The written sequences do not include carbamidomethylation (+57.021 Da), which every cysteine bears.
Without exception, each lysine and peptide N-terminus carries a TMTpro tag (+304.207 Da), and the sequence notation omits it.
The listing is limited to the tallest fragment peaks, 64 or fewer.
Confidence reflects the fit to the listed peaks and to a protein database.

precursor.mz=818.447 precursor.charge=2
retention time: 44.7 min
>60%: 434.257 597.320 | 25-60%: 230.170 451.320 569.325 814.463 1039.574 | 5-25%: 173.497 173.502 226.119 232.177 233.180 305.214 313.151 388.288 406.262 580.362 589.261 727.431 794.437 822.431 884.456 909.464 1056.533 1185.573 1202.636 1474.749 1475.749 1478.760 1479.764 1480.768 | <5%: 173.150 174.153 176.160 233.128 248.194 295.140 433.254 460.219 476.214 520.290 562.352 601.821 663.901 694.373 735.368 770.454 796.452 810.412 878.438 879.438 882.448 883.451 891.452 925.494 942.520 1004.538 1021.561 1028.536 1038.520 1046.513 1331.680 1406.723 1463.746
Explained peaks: 451.320 -> y1 | 580.362 -> y2 | 727.431 -> y3 | 814.463 -> y4 | 942.520 -> y5 | 1039.574 -> y6 | 520.290 -> y6^2+ | 1202.636 -> y7 | 601.821 -> y7^2+ | 434.257 -> b1 | 597.320 -> b2 | 694.373 -> b3 | 822.431 -> b4 | 909.464 -> b5 | 1056.533 -> b6 | 1185.573 -> b7 | 562.352 -> y2-H2O | 796.452 -> y4-H2O | 925.494 -> y5-NH3 | 1021.561 -> y6-H2O | 891.452 -> b5-H2O | 1038.520 -> b6-H2O | 406.262 -> a1 | 569.325 -> a2 | 794.437 -> a4 | 1028.536 -> a6 | 226.119 -> internal PQ | 295.140 -> internal PQS-H2O | 313.151 -> internal PQS | 460.219 -> internal PQSF | 476.214 -> internal YPQS | 589.261 -> internal PQSFE | 305.214 -> cleaved tag
First choice: EYPQSFEK
Chance of being right: 99%
Mods: only the fixed ones | Elemental formula: C63[13C]14H116N12[15N]4O22 | Matched intensity: 73% | Stretches of unproven order: none

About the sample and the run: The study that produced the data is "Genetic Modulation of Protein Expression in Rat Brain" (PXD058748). Species: Rattus norvegicus. Recorded for this sample: material: whole brain. Digestion: trypsin. Mass spectrometer Orbitrap Fusion, fragmentation HCD.